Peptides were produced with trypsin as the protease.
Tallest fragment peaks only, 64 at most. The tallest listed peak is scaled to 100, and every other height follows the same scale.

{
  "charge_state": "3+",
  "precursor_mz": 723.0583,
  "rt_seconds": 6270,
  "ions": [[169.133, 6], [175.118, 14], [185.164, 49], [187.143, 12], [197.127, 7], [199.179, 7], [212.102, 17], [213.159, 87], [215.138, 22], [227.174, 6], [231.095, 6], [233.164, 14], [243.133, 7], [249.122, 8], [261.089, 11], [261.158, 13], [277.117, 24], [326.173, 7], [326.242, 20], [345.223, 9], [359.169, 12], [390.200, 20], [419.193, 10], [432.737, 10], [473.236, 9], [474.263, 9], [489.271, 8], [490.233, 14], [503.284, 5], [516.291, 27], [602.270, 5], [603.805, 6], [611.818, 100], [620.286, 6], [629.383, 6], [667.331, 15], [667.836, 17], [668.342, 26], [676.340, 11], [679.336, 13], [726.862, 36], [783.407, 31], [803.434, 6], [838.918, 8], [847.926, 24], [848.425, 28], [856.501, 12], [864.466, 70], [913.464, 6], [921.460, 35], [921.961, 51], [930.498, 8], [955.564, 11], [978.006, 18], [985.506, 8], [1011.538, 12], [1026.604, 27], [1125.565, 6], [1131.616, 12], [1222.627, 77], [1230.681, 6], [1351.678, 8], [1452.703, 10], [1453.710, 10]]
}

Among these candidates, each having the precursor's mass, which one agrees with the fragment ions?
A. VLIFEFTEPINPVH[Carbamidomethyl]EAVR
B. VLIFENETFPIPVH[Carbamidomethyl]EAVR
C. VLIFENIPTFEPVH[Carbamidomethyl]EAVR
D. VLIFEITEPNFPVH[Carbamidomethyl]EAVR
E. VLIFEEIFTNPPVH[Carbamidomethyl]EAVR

D, namely VLIFEITEPNFPVH[Carbamidomethyl]EAVR.

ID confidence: very likely, 90%
Fragment assignments: y_10++ 611.818; b_2 213.159; y_10 1222.627; y_7 864.466; y_15++ M+1 921.961; a_2 185.164; y_12++ 726.862; y_15++ 921.460; y_13++ 783.407; y_14++ M+1 848.425; y_5 668.342; int(FE) 277.117; y_14++ 847.926; int(IT) 215.138; int(IFE) 390.200; b_3 326.242; y_16++ 978.006; y_11-H2O++ M+1 667.836; int(PN) 212.102; y_11-H2O++ 667.331; int(IF-CO) 233.164; y_1 175.118; int(IF) 261.158; int(IT-CO) 187.143; int(PNF) 359.169; y_8 1011.538; y_11++ 676.340; y_12 M+1 1453.710; y_7++ 432.737; y_12 1452.703; y_4 474.263; y_3 345.223; y_11 1351.678; y_14-H2O++ 838.918; int(FE-CO) 249.122; int(PV) 197.127; int(LI-CO) 199.179; int(EI) 243.133; int(PV-CO) 169.133; int(LI) 227.174; y_9 1125.565; int(TE) 231.095; int(LIFE) 503.284